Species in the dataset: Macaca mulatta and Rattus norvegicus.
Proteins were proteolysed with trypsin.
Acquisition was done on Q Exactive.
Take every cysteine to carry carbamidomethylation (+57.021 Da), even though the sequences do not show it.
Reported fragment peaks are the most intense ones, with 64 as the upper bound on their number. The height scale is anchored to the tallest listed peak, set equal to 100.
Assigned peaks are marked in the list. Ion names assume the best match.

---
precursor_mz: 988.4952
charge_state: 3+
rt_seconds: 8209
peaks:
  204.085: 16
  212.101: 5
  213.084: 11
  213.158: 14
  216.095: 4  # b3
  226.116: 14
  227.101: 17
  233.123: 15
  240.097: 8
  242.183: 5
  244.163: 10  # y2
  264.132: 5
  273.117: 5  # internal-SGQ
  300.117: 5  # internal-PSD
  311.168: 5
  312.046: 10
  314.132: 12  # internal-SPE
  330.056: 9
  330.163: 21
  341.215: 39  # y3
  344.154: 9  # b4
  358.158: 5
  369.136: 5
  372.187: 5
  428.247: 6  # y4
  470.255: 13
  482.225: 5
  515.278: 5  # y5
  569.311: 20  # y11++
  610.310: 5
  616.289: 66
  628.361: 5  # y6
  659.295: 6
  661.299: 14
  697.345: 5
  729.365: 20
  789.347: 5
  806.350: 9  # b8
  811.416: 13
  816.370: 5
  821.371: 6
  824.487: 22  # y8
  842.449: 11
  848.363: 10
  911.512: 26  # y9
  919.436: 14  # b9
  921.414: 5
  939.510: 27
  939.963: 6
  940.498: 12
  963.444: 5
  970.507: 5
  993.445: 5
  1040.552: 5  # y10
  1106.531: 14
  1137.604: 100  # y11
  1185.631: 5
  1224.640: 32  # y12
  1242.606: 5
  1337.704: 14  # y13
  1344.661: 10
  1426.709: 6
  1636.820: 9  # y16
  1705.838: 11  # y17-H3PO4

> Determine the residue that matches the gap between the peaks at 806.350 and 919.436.
Gap 113.086: leucine or isoleucine (L/I), residue mass 113.084.

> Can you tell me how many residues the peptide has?
Number of residues: 28.

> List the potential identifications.
ASGQSFEVILKS(ph)PSDLSPESPVLSSPPK, 90%; else ASGQSFEVILKSPS(ph)DLSPESPVLSSPPK, 5%